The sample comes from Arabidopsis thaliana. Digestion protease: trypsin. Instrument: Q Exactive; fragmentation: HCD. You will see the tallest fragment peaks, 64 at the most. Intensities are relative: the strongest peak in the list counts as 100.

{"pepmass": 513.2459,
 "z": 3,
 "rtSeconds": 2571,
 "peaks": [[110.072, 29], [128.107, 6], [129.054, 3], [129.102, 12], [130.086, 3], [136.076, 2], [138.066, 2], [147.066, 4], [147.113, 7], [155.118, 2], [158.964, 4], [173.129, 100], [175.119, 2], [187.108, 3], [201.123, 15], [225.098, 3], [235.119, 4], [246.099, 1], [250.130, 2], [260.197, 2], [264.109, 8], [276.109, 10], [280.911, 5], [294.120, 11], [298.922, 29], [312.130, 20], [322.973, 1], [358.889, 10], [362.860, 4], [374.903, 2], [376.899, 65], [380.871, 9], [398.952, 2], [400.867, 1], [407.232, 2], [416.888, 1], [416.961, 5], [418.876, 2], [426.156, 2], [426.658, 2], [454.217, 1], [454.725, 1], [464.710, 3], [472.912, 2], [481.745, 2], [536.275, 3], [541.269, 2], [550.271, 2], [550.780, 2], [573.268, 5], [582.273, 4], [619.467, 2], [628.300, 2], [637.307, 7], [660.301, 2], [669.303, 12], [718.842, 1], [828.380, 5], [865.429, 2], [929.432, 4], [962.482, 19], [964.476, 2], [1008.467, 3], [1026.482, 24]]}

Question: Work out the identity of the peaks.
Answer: 147.113 [y(1) +K], 260.197 [y(2) +I], 407.232 [y(3) +M[Oxidation]], 536.275 [y(4) +E], 828.380 [y(6) +YE], 929.432 [y(7) +T], 1026.482 [y(8) +P], 582.273 [y(9)(2+) +H], 669.303 [y(11)(2+) +SS], 718.842 [y(12)(2+) +V], 201.123 [b(2) +TV], 129.102 [y(1)-H2O], 130.086 [y(1)-NH3], 865.429 [y(7)-CH4SO], 962.482 [y(8)-CH4SO], 1008.467 [y(8)-H2O], 550.271 [y(9)-CH4SO(2+)], 573.268 [y(9)-H2O(2+)], 637.307 [y(11)-CH4SO(2+)], 660.301 [y(11)-H2O(2+)], 173.129 [a(2)], 187.108 [VS internal], 225.098 [SH internal], 235.119 [HP internal], 294.120 [SSH-H2O internal], 312.130 [SSH internal], 110.072 [imm H], 136.076 [imm Y]

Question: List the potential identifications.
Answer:
1. TVSSHPTYEEM[Oxidation]IK 99%

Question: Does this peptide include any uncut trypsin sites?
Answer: None present.

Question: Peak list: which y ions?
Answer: y1, y2, y3, y4, y6, y7, y8, y9, y11 and y12.

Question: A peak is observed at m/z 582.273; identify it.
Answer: At m/z 582.273 the ion is y(9)(2+), which denotes the last 9 residues (HPTYEEMIK), charge 2+.

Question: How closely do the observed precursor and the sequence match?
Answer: Using the theoretical m/z of 513.2449, one obtains an error of +1.9 ppm.